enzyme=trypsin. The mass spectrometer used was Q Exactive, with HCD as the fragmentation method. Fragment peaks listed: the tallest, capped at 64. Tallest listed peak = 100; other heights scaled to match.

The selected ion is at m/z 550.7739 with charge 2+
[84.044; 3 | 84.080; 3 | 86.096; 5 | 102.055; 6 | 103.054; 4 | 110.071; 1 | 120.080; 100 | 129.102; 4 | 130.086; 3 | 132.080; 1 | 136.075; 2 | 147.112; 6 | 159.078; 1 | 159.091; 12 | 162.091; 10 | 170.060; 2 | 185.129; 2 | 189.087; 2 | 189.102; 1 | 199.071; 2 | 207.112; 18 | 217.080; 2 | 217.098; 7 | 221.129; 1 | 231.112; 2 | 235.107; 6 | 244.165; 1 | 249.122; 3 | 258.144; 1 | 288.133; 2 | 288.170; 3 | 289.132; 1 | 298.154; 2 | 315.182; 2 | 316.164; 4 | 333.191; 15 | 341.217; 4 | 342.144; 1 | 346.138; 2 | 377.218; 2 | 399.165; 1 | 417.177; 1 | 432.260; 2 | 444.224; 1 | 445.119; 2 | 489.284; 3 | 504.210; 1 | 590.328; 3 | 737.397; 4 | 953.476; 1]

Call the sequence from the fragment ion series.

For the precursor at m/z 550.7739 in charge state 2+, the neutral mass is 1099.533 Da.

For the y series, read from the C-terminus and start from water plus a proton (19.018):
y1 147.112: +128.094 = K
y2 333.191: +186.079 = W
y3 432.260: +99.069 = V
y4 489.284: +57.024 = G
y5 590.328: +101.044 = T
y6 737.397: +147.069 = F
y8 953.476: +216.079 = a gap that may be D + T, or E + S (this step gives no order)
Taking the last y ion from MH+ leaves 147.06 = F

That gives F<216.079>FTGVWK; these steps do not settle the rest.

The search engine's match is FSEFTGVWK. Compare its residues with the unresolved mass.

SE weighs 216.075, for the gap of 216.079.
Whole peptide: calculated 1099.534 Da, measured 1099.533.

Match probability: 99%
Marked peaks: Imm-F 120.080, a2+ 207.112, y2+ 333.191, Imm-W 159.091, b2-H2O+ 217.098, y1+ 147.112, b2+ 235.107, Imm-E 102.055, y6+ 737.397, y1-H2O+ 129.102, y2-NH3+ 316.164, Imm-K-NH3 84.080, y1-NH3+ 130.086, y5+ 590.328, Imm-E-H2O 84.044, internal-FT 249.122, y4+ 489.284, internal-SE-H2O 199.071, b3-H2O+ 346.138, internal-SE-CO 189.087, internal-SE 217.080, internal-FT-H2O 231.112, y2-H2O+ 315.182, y3+ 432.260, internal-TGVW 444.224, internal-TGV 258.144, y8+ 953.476, internal-TG 159.078, internal-FT-CO 221.129